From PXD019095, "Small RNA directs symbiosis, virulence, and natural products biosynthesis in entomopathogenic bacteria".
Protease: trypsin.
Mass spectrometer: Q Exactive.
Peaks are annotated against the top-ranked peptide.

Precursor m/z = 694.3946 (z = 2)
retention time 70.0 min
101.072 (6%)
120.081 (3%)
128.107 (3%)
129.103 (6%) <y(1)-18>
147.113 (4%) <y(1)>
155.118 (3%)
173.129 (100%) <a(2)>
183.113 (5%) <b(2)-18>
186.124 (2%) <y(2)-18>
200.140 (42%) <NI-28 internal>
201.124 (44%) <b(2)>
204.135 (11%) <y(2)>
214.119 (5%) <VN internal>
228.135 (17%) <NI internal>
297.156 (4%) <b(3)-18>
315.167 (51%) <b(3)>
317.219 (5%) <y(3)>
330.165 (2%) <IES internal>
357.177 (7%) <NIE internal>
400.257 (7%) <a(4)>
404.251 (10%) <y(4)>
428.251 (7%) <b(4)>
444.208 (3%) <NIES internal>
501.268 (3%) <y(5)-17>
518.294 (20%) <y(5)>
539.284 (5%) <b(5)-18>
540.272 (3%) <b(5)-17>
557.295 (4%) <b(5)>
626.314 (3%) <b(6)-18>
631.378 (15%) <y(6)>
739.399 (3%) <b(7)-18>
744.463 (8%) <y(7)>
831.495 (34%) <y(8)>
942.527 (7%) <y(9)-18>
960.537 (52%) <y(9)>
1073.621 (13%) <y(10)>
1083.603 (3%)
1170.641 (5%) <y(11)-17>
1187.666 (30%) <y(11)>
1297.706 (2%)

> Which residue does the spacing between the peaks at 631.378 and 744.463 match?
The match is leucine or isoleucine (L/I): gap 113.085, residue mass 113.084.

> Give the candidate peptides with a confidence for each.
1) TVNIESLINSLGK: almost certain, 99%

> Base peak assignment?
m/z: 173.129 | Ion: a(2) | Description: the first 2 residues (TV), charge 1+, minus CO

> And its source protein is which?
Pyocin immunity protein (GPY51_15740, A0A6L9JR32), residues 2 to 14.

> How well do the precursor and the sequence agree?
Compared with the calculated m/z (694.3932), the error amounts to +2.0 ppm.